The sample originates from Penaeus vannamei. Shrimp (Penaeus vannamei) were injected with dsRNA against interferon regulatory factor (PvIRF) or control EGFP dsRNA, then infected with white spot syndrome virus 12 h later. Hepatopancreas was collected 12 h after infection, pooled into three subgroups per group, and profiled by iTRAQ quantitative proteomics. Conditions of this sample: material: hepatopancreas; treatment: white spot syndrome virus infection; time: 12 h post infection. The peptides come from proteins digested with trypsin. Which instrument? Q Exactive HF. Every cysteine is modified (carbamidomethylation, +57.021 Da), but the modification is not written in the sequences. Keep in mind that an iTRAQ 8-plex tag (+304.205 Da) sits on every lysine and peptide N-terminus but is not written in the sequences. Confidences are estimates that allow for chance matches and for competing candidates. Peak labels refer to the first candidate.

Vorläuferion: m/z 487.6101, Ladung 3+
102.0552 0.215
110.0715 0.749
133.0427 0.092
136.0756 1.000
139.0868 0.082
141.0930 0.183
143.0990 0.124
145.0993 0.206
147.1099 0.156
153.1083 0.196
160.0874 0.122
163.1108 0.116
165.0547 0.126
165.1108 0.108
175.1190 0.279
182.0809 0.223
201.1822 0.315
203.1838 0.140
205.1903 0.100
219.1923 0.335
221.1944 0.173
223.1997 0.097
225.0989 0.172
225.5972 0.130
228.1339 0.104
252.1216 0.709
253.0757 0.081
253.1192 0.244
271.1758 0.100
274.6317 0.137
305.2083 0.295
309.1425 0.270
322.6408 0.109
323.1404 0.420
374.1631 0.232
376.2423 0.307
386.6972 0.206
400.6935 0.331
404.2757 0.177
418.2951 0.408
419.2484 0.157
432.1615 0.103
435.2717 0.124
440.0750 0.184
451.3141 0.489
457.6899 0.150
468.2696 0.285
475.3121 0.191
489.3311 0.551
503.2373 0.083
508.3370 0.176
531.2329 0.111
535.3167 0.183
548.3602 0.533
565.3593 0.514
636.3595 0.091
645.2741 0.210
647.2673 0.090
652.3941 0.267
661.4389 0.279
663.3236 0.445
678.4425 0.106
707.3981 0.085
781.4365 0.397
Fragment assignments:
175.1190  y1 +R
435.2717  y3 +FL
548.3602  y4 +L
661.4389  y5 +I
663.3236  b3 +NED
400.6935  b4++ +H
271.1758  y2-NH3
102.0552  Imm-E
110.0715  Imm-H
Rank 1: NEDHILFLR
ID confidence: 99%
Mods: only the fixed ones
Mass error: -0.4 ppm
Intensity explained: 20%
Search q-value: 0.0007
Species: Penaeus vannamei
Order taken from the database: N1-D3, F7-L8